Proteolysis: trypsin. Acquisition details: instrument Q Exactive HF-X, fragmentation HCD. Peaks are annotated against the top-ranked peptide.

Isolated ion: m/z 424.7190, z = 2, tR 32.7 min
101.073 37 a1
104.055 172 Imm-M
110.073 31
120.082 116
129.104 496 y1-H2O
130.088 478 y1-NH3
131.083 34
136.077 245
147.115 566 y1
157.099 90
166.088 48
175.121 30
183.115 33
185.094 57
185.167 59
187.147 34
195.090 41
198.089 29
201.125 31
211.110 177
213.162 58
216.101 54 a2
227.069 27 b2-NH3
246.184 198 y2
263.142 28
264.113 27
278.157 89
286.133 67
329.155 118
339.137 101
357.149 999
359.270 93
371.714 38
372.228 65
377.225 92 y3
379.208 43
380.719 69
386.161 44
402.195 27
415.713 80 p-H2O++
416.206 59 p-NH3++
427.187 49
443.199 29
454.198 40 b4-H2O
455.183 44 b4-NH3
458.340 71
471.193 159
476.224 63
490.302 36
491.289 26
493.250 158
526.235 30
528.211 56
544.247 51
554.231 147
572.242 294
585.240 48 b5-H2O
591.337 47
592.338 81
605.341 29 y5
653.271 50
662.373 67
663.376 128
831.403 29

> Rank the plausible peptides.
QDDIMVK (confident)

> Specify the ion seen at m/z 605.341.
The m/z 605.341 peak is y5, meaning the last 5 residues (DIMVK), charge 1+.

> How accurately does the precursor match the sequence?
m/z (calc) = 424.7128; error = +14.7 ppm.